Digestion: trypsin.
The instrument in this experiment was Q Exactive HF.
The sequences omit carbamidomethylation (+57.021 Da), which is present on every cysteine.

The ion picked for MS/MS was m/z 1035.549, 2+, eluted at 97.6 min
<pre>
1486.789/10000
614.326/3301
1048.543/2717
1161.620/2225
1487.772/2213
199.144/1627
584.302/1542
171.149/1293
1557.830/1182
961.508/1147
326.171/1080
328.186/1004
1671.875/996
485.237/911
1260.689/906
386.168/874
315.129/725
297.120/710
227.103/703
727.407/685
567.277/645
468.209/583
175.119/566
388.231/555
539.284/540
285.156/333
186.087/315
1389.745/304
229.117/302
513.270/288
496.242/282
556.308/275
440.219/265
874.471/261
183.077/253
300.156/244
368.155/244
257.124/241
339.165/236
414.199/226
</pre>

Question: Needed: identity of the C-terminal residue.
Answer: Arginine (R)

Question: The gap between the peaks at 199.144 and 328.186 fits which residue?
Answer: Observed difference: 129.042. Matching residue: glutamate (E). Residue mass: 129.043.

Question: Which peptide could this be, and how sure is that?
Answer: VVEANAPEVLSSFLPEAAAR
Confidence: high, 99%

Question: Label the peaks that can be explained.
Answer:
  171.149 a2
  175.119 y1
  186.087 internal-AN
  199.144 b2
  227.103 internal-PE
  229.117 internal-VE
  257.124 internal-ANA
  297.120 internal-EAN-H2O
  300.156 internal-VEA
  315.129 internal-EAN
  326.171 internal-PEV
  328.186 b3
  386.168 internal-EANA
  388.231 y4
  414.199 internal-VEAN
  496.242 b5-NH3
  513.270 b5
  556.308 a6
  567.277 b6-NH3
  584.302 b6
  614.326 y6
  727.407 y7
  874.471 y8
  961.508 y9
  1048.543 y10
  1161.620 y11
  1260.689 y12
  1389.745 y13
  1486.789 y14
  1557.830 y15
  1671.875 y16

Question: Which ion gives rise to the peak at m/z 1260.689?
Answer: m/z 1260.689, ion y12, the last 12 residues (VLSSFLPEAAAR), charge 1+.

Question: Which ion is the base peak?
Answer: The ion at m/z 1486.789 is y14, corresponding to the last 14 residues (PEVLSSFLPEAAAR), charge 1+.